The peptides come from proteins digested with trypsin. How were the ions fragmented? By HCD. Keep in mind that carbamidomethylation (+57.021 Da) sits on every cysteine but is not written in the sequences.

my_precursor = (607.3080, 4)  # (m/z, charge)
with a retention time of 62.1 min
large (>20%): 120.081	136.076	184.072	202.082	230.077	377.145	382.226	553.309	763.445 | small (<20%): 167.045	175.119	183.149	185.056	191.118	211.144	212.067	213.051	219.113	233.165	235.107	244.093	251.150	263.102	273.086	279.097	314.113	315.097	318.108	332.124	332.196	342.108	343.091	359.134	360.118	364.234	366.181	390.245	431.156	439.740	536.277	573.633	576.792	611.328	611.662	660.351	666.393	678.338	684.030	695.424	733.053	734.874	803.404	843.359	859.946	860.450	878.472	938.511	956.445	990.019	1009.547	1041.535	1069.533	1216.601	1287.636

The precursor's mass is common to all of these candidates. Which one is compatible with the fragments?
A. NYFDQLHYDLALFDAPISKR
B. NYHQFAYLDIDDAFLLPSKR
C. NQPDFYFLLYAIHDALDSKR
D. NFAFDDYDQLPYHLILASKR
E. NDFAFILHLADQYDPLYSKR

Choice E (NDFAFILHLADQYDPLYSKR). b and y ions matched in the spectrum: 2 for A, 2 for B, 2 for C, 3 for D and 21 for E.

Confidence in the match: 99%
Fragment annotation: 382.226 y6++; 763.445 y6; 553.309 y4; 120.081 immonium F; 230.077 b2; 377.145 b3; 136.076 immonium Y; 202.082 a2; 390.245 y3; 666.393 y5; 191.118 int. FA-CO; 878.472 y7; 183.149 int. PL-CO; 219.113 int. FA; 175.119 y1; 803.404 y13++; 860.450 y14++ isotope; 360.118 b3-NH3; 660.351 y16+++; 251.150 int. LH; 684.030 y17+++; 211.144 int. PL; 859.946 y14++; 678.338 y11++; 734.874 y12++; 212.067 b2-H2O; 279.097 int. YD; 364.234 int. ILH; 235.107 int. DF-CO; 366.181 int. FAF; 733.053 y18+++; 611.662 y15+++ isotope; 244.093 int. DQ; 576.792 y9-NH3++; 439.740 y7++; 332.196 int. AFI; 573.633 y14+++; 359.134 b3-H2O; 213.051 b2-NH3; 431.156 b4-NH3; 263.102 int. DF; 611.328 y15+++; 1041.535 y8; 990.019 y16++